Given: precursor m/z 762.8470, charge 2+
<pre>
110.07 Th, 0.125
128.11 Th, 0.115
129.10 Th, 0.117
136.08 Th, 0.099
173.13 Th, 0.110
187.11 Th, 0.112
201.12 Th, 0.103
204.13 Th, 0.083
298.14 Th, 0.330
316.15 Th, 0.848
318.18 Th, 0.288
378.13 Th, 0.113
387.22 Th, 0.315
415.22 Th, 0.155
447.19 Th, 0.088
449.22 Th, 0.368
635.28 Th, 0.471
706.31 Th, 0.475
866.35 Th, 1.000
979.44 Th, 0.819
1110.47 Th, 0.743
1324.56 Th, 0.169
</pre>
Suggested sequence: VTDVMLC(+57.02)AGEMGGGK, confident
Mods: carbamidomethylation on C7
Mass error: +0.8 ppm
Neutral mass: 1523.679 Da
Stretches of unproven order: V1-T2, G9-E10, G14-K15
Interpreted peaks: {"866.35": "y9", "316.15": "b3", "979.44": "y10", "1110.47": "y11", "706.31": "y8", "635.28": "y7", "449.22": "y5", "298.14": "b3-H2O", "387.22": "a4", "318.18": "y4", "1324.56": "y13", "415.22": "b4", "129.10": "y1-H2O", "187.11": "y2-NH3", "173.13": "a2", "201.12": "b2", "447.19": "internal-TDVM", "204.13": "y2"}

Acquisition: Enzyme: trypsin. The mass spectrometer was Q Exactive Plus.